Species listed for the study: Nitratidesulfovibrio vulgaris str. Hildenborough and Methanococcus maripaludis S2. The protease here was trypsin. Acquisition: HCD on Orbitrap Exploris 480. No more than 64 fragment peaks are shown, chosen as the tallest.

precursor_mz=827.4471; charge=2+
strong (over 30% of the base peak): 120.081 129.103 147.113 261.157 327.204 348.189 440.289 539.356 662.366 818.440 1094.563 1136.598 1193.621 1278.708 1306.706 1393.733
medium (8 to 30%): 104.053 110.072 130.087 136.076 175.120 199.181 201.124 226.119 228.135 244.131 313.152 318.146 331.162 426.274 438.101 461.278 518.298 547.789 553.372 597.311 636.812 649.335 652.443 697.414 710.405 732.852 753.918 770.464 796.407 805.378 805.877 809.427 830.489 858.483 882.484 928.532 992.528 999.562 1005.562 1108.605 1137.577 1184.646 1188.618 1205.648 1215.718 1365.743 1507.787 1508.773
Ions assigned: 129.10 y1-H2O; 348.19 y3; 1306.71 b12; 818.44 parent-H2O++; 1193.62 b11; 261.16 y2; 147.11 y1; 1393.73 b13; 1278.71 a12; 662.37 b6; 120.08 Imm-F; 1136.60 b10; 518.30 y5; 992.53 y9; 1005.56 b9; 858.48 b8; 318.15 b3-H2O; 1507.79 b14; 130.09 y1-NH3; 710.41 y13++; 1205.65 y11; 796.41 y7; 753.92 y14++; 1108.61 a10; 104.05 Imm-M; 244.13 y2-NH3; 1188.62 y11-NH3; 597.31 b11++; 331.16 y3-NH3; 649.34 y6; 1365.74 a13; 201.12 LS internal; 461.28 y4; 830.49 a8
ID: FSTLGRPVFMGLSNK
Confidence in the match: 0.99
Mods: none
Calculated mass: 1652.8708 Da
Mass error: +5.3 ppm
Explained intensity: 62%
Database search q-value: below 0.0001
Protein match: Dihydropteroate synthase (folP, Q72CK4)
Position in protein: 218-232
Organism: Nitratidesulfovibrio vulgaris
Precursor neutral mass: 1652.880 Da